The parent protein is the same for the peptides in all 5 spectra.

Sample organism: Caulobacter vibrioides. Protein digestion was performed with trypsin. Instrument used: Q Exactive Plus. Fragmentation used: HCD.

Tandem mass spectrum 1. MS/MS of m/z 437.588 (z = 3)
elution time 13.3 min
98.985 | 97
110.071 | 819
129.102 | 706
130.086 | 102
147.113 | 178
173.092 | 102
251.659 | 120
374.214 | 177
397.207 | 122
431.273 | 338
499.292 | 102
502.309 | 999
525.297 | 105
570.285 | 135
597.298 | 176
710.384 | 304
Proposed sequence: NAKPADLVAAGRK (0.99)
What each peak is: 129.102 [y1-H2O] | 130.086 [y1-NH3] | 147.113 [y1] | 251.659 [y5++] | 397.207 [internal-PADL] | 431.273 [y4] | 499.292 [y10++] | 502.309 [y5] | 597.298 [b6] | 710.384 [b7]

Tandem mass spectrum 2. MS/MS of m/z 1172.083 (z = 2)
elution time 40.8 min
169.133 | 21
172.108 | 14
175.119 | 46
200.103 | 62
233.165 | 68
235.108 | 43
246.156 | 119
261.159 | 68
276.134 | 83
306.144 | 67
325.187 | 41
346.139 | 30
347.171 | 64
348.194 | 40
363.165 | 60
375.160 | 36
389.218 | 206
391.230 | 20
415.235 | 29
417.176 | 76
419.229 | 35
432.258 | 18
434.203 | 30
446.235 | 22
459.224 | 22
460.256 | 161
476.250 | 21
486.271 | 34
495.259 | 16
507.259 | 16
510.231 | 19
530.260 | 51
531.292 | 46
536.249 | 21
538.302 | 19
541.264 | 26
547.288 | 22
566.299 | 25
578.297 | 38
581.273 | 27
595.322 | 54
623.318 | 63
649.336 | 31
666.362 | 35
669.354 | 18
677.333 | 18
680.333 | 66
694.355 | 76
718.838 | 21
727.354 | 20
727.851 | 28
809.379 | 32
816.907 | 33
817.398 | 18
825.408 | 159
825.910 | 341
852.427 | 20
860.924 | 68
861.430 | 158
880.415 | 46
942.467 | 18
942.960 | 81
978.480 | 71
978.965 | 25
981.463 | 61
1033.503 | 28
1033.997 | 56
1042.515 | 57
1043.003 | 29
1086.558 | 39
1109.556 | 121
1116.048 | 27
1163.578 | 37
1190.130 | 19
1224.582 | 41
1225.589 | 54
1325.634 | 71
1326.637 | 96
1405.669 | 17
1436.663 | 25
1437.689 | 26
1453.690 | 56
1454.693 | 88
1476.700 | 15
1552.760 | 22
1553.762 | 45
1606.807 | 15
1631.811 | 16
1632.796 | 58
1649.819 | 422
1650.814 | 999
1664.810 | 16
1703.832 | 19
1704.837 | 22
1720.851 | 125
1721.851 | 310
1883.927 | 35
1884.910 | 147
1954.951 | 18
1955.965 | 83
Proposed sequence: LFQAYAPVQTDKTAESFAEAR (0.99)
What each peak is: 175.119 [y1] | 233.165 [a2] | 246.156 [y2] | 261.159 [b2] | 306.144 [internal-AYA] | 325.187 [internal-PVQ] | 347.171 [internal-FQA] | 363.165 [internal-QAY] | 389.218 [b3] | 432.258 [a4] | 434.203 [internal-QAYA] | 446.235 [y4] | 460.256 [b4] | 510.231 [internal-FQAY] | 541.264 [internal-PVQTD] | 595.322 [a5] | 623.318 [b5] | 666.362 [a6] | 669.354 [internal-PVQTDK] | 677.333 [b6-NH3] | 680.333 [y6] | 694.355 [b6] | 718.838 [y13-NH3++] | 727.354 [y13++] | 727.851 [y13++ iso1] | 809.379 [y7] | 825.408 [y15++] | 860.924 [y16++] | 880.415 [y8] | 942.467 [y17++] | 981.463 [y9] | 1033.503 [y19-NH3++] | 1033.997 [y19-NH3++ iso1] | 1109.556 [y10] | 1163.578 [parent-NH3++] | 1224.582 [y11] | 1225.589 [y11 iso1] | 1325.634 [y12] | 1326.637 [y12 iso1] | 1436.663 [y13-NH3] | 1453.690 [y13] | 1454.693 [y13 iso1] | 1552.760 [y14] | 1631.811 [y15-H2O] | 1632.796 [y15-NH3] | 1649.819 [y15] | 1703.832 [y16-NH3] | 1704.837 [y16-NH3 iso1] | 1720.851 [y16] | 1883.927 [y17] | 1954.951 [y18]

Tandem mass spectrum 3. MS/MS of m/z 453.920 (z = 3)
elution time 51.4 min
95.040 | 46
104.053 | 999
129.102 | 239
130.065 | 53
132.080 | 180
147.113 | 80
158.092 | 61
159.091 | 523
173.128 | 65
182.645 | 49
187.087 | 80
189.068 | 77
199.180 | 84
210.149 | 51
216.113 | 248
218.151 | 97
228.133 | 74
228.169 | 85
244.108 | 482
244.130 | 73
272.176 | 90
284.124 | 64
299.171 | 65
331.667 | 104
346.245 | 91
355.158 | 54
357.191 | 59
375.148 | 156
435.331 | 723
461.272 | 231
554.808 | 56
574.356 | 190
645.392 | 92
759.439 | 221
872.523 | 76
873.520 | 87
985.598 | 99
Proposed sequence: MGWLLNAIDKAK (0.99)
What each peak is: 104.053 [M immonium] | 129.102 [y1-H2O] | 147.113 [y1] | 159.091 [W immonium] | 189.068 [b2] | 216.113 [internal-GW-CO] | 218.151 [y2] | 228.133 [internal-LN] | 244.108 [internal-GW] | 244.130 [internal-DK] | 299.171 [internal-LNA] | 346.245 [y3] | 357.191 [internal-GWL] | 375.148 [b3] | 461.272 [y4] | 574.356 [y5] | 645.392 [y6] | 759.439 [y7] | 872.523 [y8] | 985.598 [y9]

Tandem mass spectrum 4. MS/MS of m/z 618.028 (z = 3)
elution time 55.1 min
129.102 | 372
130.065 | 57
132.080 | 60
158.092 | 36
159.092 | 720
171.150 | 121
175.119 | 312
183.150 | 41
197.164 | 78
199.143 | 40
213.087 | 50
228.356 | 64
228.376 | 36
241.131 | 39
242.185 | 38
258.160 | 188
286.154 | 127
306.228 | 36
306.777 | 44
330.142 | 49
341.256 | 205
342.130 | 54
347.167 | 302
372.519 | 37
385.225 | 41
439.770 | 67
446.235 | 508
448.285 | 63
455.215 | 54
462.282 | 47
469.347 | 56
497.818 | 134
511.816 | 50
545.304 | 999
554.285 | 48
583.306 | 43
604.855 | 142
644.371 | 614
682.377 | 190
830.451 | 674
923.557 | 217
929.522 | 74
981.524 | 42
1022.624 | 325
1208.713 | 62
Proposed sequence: KVIKPDELVWVVVGDR (0.99)
What each peak is: 158.092 [y1-NH3] | 159.092 [W immonium] | 171.150 [internal-VV-CO] | 175.119 [y1] | 199.143 [internal-VV] | 213.087 [internal-PD] | 242.185 [internal-IK] | 258.160 [internal-VW-CO] | 286.154 [internal-VW] | 330.142 [y3-NH3] | 341.256 [b3] | 342.130 [internal-PDE] | 347.167 [y3] | 385.225 [internal-VWV] | 446.235 [y4] | 455.215 [internal-PDEL] | 462.282 [b8++] | 469.347 [b4] | 511.816 [b9++] | 545.304 [y5] | 554.285 [internal-PDELV] | 604.855 [b10++] | 644.371 [y6] | 830.451 [y7] | 923.557 [b8] | 929.522 [y8] | 1022.624 [b9] | 1208.713 [b10]

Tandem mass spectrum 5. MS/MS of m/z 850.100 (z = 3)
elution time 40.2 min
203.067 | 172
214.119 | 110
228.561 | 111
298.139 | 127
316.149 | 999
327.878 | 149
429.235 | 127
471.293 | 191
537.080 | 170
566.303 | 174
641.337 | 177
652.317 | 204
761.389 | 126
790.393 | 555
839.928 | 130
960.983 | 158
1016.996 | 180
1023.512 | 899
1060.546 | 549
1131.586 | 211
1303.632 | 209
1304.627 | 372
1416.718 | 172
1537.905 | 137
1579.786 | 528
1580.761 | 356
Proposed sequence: SDLLAQNQVYLGDAGAYKHSLER (0.99)
What each peak is: 203.067 [b2] | 298.139 [b3-H2O] | 316.149 [b3] | 429.235 [b4] | 566.303 [y10++] | 641.337 [y5] | 652.317 [y12++] | 790.393 [y14++] | 839.928 [y15++] | 960.983 [y17++] | 1060.546 [y9] | 1131.586 [y10] | 1303.632 [y12] | 1416.718 [y13] | 1579.786 [y14]

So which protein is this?
M16 family peptidase (CCNA_02661, A0A0H3CB39).

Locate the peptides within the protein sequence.
MGWLLNAIDKAK (165-176), SDLLAQNQVYLGDAGAYKHSLER (423-445), NAKPADLVAAGRK (448-460), LFQAYAPVQTDKTAESFAEAR (799-819), KVIKPDELVWVVVGDR (895-910).

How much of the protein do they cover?
Sequence coverage: 85/935 residues, 9%.